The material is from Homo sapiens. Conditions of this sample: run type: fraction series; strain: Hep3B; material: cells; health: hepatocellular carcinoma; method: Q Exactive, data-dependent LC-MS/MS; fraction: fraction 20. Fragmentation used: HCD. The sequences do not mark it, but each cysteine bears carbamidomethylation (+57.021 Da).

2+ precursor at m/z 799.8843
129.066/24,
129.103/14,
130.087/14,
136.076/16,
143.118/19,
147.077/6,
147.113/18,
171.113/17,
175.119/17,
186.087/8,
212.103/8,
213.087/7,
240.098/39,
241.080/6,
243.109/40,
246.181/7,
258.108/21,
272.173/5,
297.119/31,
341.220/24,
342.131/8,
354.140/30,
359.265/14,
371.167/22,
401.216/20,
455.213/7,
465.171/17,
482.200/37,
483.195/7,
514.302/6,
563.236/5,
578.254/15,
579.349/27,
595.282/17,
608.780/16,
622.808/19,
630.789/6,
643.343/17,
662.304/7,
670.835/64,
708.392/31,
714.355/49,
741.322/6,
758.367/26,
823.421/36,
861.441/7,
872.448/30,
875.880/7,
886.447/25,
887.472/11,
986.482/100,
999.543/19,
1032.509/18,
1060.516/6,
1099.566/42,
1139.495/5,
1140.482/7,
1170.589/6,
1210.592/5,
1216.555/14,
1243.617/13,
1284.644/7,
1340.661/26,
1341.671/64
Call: EQGGQIYDEGYLVK
Certainty: good, 90%
Modifications: none | Formula: C71H107N17O25 | Calculated mass: 1597.7624 Da | Precursor mass error: -5.2 ppm | Intensity explained: 51% | From protein: Alanine--tRNA ligase, cytoplasmic (AARS1, P49588) | Taxon: Homo sapiens
Marked peaks:
mz,ion
129.10,y_1-H2O
130.09,y_1-NH3
136.08,imm. Y
147.11,y_1
186.09,int. QG
240.10,b_2-H2O
241.08,b_2-NH3
243.11,int. QGG
246.18,y_2
258.11,b_2
297.12,b_3-H2O
354.14,b_4-H2O
359.27,y_3
371.17,int. QGGQ
482.20,b_5-H2O
579.35,y_5
595.28,b_6-H2O
708.39,y_6
823.42,y_7
986.48,y_8
1099.57,y_9
1210.59,y_10-NH3
1284.64,y_11
1341.67,y_12